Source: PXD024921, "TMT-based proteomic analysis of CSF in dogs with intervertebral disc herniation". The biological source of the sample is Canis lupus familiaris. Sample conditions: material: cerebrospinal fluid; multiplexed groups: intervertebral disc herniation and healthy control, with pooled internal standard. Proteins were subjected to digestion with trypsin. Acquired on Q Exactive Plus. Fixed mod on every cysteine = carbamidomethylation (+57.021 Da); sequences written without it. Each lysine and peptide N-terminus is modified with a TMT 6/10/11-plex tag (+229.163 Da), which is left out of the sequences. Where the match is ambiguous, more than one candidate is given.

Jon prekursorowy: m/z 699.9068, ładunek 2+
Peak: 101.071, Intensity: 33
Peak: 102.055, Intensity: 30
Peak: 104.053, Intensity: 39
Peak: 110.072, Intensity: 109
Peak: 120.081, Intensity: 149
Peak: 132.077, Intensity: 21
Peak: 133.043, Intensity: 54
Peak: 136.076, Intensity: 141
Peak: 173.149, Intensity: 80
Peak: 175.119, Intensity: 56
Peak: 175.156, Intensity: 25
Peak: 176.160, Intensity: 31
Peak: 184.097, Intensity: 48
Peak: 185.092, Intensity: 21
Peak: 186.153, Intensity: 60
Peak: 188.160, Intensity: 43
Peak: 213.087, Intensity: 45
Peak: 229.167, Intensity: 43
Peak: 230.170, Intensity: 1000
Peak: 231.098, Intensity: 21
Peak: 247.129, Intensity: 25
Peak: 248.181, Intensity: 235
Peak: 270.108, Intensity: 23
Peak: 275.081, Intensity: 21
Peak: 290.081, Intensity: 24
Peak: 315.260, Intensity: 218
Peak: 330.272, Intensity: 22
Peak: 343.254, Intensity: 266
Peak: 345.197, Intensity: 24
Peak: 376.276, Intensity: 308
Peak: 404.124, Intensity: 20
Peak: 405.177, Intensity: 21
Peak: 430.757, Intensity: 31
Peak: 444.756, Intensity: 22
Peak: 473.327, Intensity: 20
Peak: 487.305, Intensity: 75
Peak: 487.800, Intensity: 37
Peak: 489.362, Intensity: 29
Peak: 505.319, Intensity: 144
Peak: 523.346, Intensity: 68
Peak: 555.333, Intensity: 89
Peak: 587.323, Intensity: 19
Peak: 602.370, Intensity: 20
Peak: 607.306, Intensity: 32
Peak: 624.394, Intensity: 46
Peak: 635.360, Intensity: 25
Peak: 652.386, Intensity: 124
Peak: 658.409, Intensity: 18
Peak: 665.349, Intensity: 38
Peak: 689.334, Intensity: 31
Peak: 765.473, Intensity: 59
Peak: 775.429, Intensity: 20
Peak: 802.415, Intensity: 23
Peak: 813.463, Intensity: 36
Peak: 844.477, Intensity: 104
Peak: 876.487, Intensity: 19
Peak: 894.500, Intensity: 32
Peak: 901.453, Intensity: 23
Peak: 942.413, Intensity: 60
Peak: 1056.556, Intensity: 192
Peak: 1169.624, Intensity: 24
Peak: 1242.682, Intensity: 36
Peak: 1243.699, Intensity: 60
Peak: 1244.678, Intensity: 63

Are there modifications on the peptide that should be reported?
No, none.

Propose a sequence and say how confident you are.
LPDGYTFK (95%)

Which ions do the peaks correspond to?
230.170 intact tag, 376.276 y1, 343.254 b1, 315.260 a1, 1056.556 y7, 120.081 imm. F, 136.076 imm. Y, 844.477 y5, 555.333 b3, 523.346 y2, 624.394 y3, 270.108 PDG internal